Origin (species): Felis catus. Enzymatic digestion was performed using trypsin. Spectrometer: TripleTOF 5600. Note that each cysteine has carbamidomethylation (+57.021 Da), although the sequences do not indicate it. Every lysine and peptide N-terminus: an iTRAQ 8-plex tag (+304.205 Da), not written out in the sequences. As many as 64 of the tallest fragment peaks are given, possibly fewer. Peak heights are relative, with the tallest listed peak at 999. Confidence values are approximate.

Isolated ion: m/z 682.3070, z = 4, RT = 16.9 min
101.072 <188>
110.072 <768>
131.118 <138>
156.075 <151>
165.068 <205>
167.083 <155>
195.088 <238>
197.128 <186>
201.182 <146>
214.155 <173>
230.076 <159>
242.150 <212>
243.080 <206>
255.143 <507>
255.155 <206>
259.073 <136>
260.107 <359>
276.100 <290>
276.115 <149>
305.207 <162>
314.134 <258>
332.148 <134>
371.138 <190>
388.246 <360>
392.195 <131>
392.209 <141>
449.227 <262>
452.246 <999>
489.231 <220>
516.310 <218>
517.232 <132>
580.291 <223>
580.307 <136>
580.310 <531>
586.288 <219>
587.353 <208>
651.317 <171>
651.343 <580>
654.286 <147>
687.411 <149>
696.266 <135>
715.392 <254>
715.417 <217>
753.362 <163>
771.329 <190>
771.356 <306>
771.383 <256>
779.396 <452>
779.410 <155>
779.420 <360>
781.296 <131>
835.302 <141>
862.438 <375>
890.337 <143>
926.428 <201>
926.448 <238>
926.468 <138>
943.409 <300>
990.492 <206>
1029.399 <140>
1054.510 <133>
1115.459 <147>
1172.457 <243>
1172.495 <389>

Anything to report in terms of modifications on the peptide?
Yes. What should be reported: oxidation on M1 and oxidation on M5.

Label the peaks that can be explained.
255.143,y2 +HV
392.209,y3 +H
449.227,y4 +G
586.288,y5 +H
771.356,y8 +GGA
943.409,y10 +GD
1115.459,y12 +GD
1172.495,y13 +G
452.246,b1 +M[+15.9949]
580.307,b2 +Q
651.343,b3 +A
779.396,b4 +Q
926.428,b5 +M[+15.9949]
1054.510,b6 +Q
516.310,b2-CH4SO
862.438,b5-CH4SO
990.492,b6-CH4SO
230.076,internal GGD
332.148,internal HGH
110.072,imm H

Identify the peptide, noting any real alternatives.
  M[+15.9949]QAQM[+15.9949]QMQLQGGDGDGGAHGHHV | 0.95

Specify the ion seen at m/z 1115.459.
Ion: y12. m/z: 1115.459. Corresponds to the last 12 residues (GDGDGGAHGHHV), charge 1+.

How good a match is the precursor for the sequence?
The error is -2.7 ppm, given a calculated m/z of 682.3088.

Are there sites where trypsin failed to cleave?
Missed cleavages: none.